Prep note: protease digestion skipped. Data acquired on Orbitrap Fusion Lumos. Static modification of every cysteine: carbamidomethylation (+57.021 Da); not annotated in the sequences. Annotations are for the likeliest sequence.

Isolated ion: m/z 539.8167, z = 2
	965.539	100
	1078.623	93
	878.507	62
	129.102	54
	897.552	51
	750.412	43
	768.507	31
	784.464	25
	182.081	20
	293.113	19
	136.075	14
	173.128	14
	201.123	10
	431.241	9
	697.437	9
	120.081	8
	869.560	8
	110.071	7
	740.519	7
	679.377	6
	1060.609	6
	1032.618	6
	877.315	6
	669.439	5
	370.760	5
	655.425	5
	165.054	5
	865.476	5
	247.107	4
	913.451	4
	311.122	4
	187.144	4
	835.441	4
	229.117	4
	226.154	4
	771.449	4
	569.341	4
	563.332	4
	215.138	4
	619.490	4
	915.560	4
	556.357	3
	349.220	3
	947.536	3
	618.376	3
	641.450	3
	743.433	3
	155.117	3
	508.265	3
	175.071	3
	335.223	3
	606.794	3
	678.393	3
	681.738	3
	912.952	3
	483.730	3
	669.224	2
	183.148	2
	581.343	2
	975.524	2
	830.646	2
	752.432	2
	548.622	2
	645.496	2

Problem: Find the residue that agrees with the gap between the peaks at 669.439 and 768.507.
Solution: Delta = 99.068; match: valine (V) (residue mass 99.068).

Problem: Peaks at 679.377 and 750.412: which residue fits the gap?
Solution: For a gap of 71.035, the match is alanine (A), with residue mass 71.037.

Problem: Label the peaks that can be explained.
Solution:
- 182.08: y1+ +Y
- 311.12: y2+ +E
- 679.38: y5+ +RIV
- 750.41: y6+ +A
- 878.51: y7+ +K
- 965.54: y8+ +S
- 201.12: b2+ +LS
- 556.36: b5+ +KAR
- 669.44: b6+ +I
- 335.22: b6++
- 768.51: b7+ +V
- 897.55: b8+ +E
- 293.11: y2-H2O+
- 431.24: y7-NH3++
- 947.54: y8-H2O+
- 173.13: a2+
- 869.56: a8+
- 1078.62: parent+
- 229.12: internal-VE
- 136.08: imm Y

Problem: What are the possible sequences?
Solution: LSKARIVEY - 99%

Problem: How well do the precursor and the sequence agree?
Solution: The error is +0.6 ppm, given a calculated m/z of 539.8164.

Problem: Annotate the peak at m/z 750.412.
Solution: m/z 750.412 corresponds to y6+, i.e. the last 6 residues (ARIVEY), charge 1+.